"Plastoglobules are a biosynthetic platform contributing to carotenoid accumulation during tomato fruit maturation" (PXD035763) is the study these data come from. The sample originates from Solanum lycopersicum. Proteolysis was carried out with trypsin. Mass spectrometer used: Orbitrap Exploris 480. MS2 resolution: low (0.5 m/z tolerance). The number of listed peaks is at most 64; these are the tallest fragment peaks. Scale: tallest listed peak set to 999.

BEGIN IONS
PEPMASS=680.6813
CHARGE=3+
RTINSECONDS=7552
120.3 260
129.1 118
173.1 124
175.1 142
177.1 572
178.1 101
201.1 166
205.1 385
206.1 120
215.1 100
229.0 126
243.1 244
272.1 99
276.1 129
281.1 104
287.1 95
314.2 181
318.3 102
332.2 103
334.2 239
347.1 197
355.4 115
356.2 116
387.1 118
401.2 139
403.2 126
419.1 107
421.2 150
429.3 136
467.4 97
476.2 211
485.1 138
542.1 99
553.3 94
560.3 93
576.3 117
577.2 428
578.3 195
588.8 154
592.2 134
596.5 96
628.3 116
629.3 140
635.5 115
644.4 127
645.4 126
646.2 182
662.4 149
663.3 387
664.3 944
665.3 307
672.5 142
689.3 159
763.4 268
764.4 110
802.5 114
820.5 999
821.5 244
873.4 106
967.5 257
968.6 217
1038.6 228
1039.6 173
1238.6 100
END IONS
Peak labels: 175.1 (y1) | 177.1 (a2) | 205.1 (b2) | 334.2 (b3) | 347.1 (y3) | 429.3 (b4-H2O) | 476.2 (y4) | 560.3 (y5-NH3) | 576.3 (b5) | 577.2 (y5) | 578.3 (y5+i) | 664.3 (y6) | 665.3 (y6+i) | 689.3 (b6) | 763.4 (y7) | 764.4 (y7+i) | 802.5 (b7) | 820.5 (y8) | 821.5 (y8+i) | 873.4 (b8) | 967.5 (y9) | 1038.6 (y10) | 1039.6 (y10+i) | 1238.6 (y12)
Hits:
1. GFELELLAEAFGVSTETAR	99%
Modified residues: none; Formula: C91H142N22O31; Monoisotopic mass: 2039.0211 Da; Error: +0.5 ppm; Matched intensity: 55%; Backbone bonds with an ion: 15 of 18; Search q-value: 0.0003; Protein's organism: Solanum lycopersicum; Measured neutral mass: 2039.022 Da; Order not fixed by the main ion series: G1-F2, L4-E5, T17-A18